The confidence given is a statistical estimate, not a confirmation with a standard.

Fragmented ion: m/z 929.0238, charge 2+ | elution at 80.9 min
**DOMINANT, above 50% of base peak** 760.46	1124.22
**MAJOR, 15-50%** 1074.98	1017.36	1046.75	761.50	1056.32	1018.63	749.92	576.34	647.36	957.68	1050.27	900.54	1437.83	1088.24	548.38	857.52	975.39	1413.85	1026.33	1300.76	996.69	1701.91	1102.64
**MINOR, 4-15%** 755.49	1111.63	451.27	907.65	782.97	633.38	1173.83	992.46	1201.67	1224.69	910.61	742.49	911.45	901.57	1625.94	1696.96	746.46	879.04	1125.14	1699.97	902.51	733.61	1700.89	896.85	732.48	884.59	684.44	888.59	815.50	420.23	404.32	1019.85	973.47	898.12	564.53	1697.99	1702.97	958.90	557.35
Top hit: (tmtpro)-DNVLNLEVVLPDGR, probability 90%
Mods: a TMTpro tag on the N-terminus; Chemical formula: C75[13C]7H138N20[15N]2O26; Organism: Homo sapiens; Precursor neutral mass: 1856.033 Da; Order taken from the database: N2-V3, N5-L6, P11-D12, G13-R14
Identified fragments: b_1 420.23; y_5 557.35; b_3 633.38; b_4 746.46; y_7 755.49; y_8 884.59; b_6 973.47; b_7 1102.64; y_10 1111.63; b_8 1201.67; y_11 1224.69; b_9 1300.76; b_10 1413.85; y_13 1437.83; b_12 1625.94

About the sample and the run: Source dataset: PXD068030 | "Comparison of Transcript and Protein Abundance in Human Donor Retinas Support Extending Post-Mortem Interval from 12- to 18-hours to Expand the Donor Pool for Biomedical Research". Sample species: Homo sapiens. Recorded for this sample: material: retina (macular punch inferior to fovea); mixed in multiplex: post-mortem interval 12 h and 18 h, 7 donors; fraction: high pH fraction 23% acetonitrile. Protein cleavage by trypsin. Which instrument and fragmentation? Orbitrap Eclipse and CID. Fragment masses are of low resolution, good to about 0.5 m/z.